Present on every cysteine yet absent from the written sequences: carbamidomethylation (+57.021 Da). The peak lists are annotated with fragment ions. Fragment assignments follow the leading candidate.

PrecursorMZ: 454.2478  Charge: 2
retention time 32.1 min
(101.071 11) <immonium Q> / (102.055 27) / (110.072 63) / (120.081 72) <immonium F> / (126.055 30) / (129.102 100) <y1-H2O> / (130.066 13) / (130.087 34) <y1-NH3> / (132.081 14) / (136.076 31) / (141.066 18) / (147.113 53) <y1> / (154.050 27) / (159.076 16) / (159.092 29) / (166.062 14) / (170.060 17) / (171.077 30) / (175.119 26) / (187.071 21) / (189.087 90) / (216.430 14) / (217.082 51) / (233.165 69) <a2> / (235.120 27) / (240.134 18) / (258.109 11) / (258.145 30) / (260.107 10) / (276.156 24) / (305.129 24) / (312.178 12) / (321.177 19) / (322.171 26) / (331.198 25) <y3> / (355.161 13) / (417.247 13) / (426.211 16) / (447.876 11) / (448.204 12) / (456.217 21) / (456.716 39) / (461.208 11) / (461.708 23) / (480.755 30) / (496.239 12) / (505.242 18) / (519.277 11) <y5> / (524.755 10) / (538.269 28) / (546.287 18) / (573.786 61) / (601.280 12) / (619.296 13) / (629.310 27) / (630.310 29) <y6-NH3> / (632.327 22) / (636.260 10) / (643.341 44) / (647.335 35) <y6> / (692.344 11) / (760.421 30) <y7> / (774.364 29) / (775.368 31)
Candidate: FIQSTPSK
Probability correct: 99%
Could also be: -
Monoisotopic mass: 906.4811 Da; Mass error: -0.0 ppm; Intensity explained: 27%; Backbone bonds with an ion: 5 of 7; Protein match: Protein FAM3B (Fam3b, Q9D309); Position in protein: 141-148; Order taken from the database: S4-T5, P6-S7

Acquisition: Origin (species): Mus musculus. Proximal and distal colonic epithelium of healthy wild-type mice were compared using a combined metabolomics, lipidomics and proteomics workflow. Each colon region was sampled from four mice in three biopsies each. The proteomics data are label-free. Proteins were digested with trypsin. These are HCD spectra acquired on Q Exactive HF-X.